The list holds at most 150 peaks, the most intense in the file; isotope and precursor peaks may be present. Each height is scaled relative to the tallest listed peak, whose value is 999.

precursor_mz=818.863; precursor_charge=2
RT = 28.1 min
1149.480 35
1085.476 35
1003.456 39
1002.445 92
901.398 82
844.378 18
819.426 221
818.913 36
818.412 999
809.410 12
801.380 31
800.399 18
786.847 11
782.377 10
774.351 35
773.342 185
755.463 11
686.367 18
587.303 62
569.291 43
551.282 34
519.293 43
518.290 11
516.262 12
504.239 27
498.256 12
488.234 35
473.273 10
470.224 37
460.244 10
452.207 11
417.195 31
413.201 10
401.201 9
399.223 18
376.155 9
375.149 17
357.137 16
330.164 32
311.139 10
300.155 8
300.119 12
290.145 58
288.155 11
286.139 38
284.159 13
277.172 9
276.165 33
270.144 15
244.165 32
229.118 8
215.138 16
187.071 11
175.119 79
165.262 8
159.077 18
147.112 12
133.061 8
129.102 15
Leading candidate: TGTDLM[Oxidation]TGAPGDVDDR
ID confidence: 0.99
Other candidates: none
Modifications: oxidation on M6
Elemental formula: C64H105N19O29S
Calculated mass: 1635.7046 Da
Bonds covered: 10 of 15
Protein: Aspartate--tRNA(Asp/Asn) ligase (aspS, Q1D3C3)
Location: 575-590
Stretches of unproven order: T1-G2, T3-D4, P10-D12, V13-D14
Peak labels: 159.077 b2, 175.119 y1, 229.118 int DL, 290.145 y2, 330.164 int TDL, 357.137 b4-H2O, 375.149 b4, 376.155 int DLM[Oxidation], 470.224 b5-H2O, 488.234 b5, 504.239 y4, 773.342 y7, 774.351 y7 isotope, 844.378 y8, 901.398 y9, 1002.445 y10, 1003.456 y10 isotope, 1085.476 y11-CH4SO, 1149.480 y11

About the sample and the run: Organism(s): Myxococcus xanthus DK 1622. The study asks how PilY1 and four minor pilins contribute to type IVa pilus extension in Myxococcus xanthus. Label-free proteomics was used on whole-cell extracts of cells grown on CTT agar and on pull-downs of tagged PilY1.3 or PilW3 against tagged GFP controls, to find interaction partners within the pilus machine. Cells lysed in 2% SLS at 95 °C, reduced (TCEP), alkylated (iodoacetamide), acetone precipitated, trypsin digested, C18 desalted; nanoLC C18 120 min gradient on Q Exactive Plus, data-dependent MS/MS, label-free quantification (iBAQ). Sample conditions: strain: DK1622 derivative. The proteins had been digested by trypsin.